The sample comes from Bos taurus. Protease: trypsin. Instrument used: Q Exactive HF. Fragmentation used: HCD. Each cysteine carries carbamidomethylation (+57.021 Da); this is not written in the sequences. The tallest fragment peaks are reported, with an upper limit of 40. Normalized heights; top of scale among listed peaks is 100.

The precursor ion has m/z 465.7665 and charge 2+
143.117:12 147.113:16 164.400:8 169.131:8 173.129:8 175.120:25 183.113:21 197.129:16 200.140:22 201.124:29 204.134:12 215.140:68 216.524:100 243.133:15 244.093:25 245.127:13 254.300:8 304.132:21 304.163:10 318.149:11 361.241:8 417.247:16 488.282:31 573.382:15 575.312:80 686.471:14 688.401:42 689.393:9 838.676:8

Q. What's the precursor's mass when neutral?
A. 929.518 Da; that is (m/z − 1.00728) times 2.

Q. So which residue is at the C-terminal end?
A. It is arginine (R).

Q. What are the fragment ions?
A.
- 575.312: y5
- 215.140: a2
- 688.401: y6
- 488.282: y4
- 201.124: int(LS)
- 175.120: y1
- 183.113: int(LS-H2O)
- 417.247: y3
- 243.133: b2
- 304.163: y2
- 173.129: int(LS-CO)

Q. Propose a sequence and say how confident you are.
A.
1) EILSALER 0.99

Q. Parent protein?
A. EMILIN-1 (EMILIN1, E1BLS8), residues 505 to 512.

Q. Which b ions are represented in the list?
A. b2.